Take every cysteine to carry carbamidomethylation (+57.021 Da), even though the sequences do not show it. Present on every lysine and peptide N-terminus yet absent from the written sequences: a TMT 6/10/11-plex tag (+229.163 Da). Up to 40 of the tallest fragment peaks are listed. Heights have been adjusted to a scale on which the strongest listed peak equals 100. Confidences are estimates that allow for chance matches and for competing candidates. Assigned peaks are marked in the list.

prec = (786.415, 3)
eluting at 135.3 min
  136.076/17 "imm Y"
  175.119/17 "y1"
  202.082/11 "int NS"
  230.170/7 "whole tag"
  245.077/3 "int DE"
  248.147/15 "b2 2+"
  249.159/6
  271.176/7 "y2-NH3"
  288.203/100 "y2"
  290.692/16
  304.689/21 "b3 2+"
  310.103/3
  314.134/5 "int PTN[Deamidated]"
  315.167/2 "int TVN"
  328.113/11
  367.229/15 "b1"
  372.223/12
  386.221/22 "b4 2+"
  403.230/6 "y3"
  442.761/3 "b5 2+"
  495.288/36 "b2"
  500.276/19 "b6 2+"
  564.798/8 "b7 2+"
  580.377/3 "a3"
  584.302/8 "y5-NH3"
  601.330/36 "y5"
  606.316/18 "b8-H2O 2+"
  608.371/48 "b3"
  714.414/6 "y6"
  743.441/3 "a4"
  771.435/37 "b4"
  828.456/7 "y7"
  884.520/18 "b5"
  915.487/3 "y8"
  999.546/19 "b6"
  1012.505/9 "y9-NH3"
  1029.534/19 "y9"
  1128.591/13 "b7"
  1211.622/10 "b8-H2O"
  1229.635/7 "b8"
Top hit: HQLYIDETVNSNIPTN[Deamidated]LR, almost certain, 99%
Modifications: deamidation on N16; Calculated mass: 2356.2226 Da; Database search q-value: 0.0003; Source protein: Fibrinogen beta chain (FGB, P02675); Order taken from the database: P14-T15

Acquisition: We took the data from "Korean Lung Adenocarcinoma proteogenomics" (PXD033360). The sample was taken from Homo sapiens. Proteins were cut into peptides with trypsin. Instrument = Q Exactive; fragmentation = HCD.